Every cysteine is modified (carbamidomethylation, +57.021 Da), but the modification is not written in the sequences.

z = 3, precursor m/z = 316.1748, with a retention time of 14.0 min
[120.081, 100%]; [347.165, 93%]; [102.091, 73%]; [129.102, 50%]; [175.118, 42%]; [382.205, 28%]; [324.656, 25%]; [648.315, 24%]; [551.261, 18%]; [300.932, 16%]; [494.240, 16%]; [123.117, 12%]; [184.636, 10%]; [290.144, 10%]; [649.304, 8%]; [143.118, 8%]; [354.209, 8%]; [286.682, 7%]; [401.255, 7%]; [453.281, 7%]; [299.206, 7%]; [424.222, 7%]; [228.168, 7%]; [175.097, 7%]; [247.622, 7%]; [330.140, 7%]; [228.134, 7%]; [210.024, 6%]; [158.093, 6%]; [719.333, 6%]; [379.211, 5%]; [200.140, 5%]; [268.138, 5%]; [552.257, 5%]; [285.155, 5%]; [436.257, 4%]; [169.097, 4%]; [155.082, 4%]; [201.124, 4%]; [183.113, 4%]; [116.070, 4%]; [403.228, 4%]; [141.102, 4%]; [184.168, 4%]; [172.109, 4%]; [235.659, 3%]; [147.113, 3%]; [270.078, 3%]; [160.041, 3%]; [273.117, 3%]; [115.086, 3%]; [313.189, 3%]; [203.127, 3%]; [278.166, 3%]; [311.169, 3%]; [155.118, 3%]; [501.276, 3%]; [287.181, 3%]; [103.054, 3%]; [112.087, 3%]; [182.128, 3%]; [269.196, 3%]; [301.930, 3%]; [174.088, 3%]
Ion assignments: 175.118 (y1); 290.144 (y2); 347.165 (y3); 174.088 (y3++); 494.240 (y4); 247.622 (y4++); 551.261 (y5); 648.315 (y6); 324.656 (y6++); 719.333 (y7); 424.222 (y8++); 228.168 (b2); 299.206 (b3); 453.281 (b5); 158.093 (y1-NH3); 273.117 (y2-NH3); 330.140 (y3-NH3); 141.102 (b3-H2O++); 436.257 (b5-NH3); 155.082 (internal-PG); 169.097 (internal-AP); 200.140 (internal-KA); 354.209 (internal-KAPG); 112.087 (immonium R-NH3); 120.081 (immonium F)
Shortlist:
1. VKAPGFGDR (0.99)
PTMs: none
Formula: C42H67N13O12
Monoisotopic mass: 945.5032 Da
Mass error: -0.7 ppm
Explained intensity: 56%
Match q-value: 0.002
From protein: Chaperonin GroEL (groEL, P28598)
Position in protein: 274-282
Taxon: Bacillus subtilis
Precursor neutral mass: 945.503 Da

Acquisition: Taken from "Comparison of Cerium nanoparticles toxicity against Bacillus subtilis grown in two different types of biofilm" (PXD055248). The sample originates from Bacillus subtilis. Recorded for this sample: strain: NCIB3610. Digest: trypsin. For these measurements the instrument was Q Exactive.